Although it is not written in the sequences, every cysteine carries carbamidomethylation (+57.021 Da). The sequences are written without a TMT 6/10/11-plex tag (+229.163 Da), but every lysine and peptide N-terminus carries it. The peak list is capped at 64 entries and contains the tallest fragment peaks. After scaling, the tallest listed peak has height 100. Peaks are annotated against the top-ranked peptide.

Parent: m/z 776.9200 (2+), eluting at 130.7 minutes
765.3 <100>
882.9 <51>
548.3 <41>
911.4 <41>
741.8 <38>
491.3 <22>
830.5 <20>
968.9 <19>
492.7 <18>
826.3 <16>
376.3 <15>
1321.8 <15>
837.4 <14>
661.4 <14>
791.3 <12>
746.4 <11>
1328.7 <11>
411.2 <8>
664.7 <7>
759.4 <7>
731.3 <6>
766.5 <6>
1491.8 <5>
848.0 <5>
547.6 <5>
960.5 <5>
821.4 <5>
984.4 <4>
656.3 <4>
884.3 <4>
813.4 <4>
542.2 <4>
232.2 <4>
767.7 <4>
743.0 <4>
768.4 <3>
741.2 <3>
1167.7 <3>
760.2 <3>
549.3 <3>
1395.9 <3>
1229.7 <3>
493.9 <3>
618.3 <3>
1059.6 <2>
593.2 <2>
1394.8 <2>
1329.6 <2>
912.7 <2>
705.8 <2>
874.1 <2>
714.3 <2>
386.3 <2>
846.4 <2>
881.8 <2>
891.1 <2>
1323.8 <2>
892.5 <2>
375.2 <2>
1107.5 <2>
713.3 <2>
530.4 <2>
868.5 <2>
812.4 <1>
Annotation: 1321.8 (b10), 661.4 (b4), 746.4 (a5), 960.5 (b7), 813.4 (b6-H2O), 232.2 (y2), 1167.7 (y10), 1059.6 (b8), 593.2 (y5), 386.3 (b2)
Candidate sequences:
#1 GVFQLGEVFDGR [uncertain]

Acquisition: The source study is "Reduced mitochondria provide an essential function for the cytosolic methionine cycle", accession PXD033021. The sample was sourced from Paratrimastix pyriformis. Sample conditions: material: cells; tmt channels: differential centrifugation subcellular fractions (LOPIT). Digestion enzyme: trypsin. Spectra were recorded on Orbitrap Fusion using CID fragmentation. Fragments were measured at unit resolution, so match them within 0.5 m/z.